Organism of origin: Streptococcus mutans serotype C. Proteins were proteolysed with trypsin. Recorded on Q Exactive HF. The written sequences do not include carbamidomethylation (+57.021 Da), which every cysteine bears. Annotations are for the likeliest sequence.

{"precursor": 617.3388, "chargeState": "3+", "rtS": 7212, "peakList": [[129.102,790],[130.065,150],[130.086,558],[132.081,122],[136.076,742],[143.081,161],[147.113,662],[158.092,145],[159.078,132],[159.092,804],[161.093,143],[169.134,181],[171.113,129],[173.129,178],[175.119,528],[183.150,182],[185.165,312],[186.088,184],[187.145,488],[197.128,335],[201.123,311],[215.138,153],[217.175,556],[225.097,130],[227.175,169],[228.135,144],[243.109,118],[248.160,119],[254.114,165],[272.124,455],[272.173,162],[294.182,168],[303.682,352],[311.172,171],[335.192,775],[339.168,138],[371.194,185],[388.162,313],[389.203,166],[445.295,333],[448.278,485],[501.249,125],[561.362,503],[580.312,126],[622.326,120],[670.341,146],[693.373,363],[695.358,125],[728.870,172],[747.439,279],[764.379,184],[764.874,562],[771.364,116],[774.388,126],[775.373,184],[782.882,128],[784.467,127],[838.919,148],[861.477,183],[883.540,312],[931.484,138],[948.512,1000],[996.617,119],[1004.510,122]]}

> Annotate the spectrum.
m/z 147.113: y1 +K
m/z 248.160: y2 +T
m/z 335.192: y3 +S
m/z 448.278: y4 +I
m/z 561.362: y5 +L
m/z 747.439: y6 +W
m/z 861.477: y7 +N
m/z 948.512: y8 +S
m/z 389.203: b4
m/z 129.102: y1-H2O
m/z 130.086: y1-NH3
m/z 159.092: y3-H2O 2+
m/z 931.484: y8-NH3
m/z 272.124: b3-H2O
m/z 371.194: b4-H2O
m/z 670.341: b7-H2O
m/z 161.093: a2
m/z 388.162: SNW internal

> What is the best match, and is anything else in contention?
TSTVIADTISNWLISTK
Confidence in the match: 0.90